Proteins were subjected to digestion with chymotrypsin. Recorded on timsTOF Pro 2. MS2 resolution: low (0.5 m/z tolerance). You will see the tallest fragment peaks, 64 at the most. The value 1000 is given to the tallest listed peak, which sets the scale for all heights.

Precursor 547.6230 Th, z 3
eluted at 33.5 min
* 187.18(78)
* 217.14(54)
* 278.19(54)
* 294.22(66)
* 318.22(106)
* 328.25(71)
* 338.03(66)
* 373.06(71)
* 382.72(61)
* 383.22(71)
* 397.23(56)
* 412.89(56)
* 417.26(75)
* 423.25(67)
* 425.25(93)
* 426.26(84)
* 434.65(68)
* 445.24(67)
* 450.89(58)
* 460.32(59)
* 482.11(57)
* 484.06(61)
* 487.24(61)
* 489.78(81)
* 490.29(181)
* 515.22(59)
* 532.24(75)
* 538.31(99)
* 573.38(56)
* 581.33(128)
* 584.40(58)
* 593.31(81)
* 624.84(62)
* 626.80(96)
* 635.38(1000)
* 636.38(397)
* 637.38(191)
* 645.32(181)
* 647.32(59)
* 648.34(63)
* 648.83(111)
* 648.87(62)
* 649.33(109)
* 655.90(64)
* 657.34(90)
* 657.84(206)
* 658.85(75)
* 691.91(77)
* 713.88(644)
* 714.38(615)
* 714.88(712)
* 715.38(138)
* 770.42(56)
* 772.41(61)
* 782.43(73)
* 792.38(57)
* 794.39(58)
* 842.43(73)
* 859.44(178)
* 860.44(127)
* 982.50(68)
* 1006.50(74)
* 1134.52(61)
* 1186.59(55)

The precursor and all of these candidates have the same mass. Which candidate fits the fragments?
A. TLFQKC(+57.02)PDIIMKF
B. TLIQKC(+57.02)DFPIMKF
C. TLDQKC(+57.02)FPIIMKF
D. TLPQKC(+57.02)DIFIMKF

B, i.e. TLIQKC(+57.02)DFPIMKF.

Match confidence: 99%
Fragment annotation:
a2	187.18
y2	294.22
y5++	318.22
b3	328.25
y3	425.25
y4	538.31
b5	584.40
y9++	593.31
y5	635.38
y5 isotope	636.38
y10++	657.34
y11++	713.88
y12++	770.42
y6	782.43
b7	859.44
b7 isotope	860.44
b8	1006.50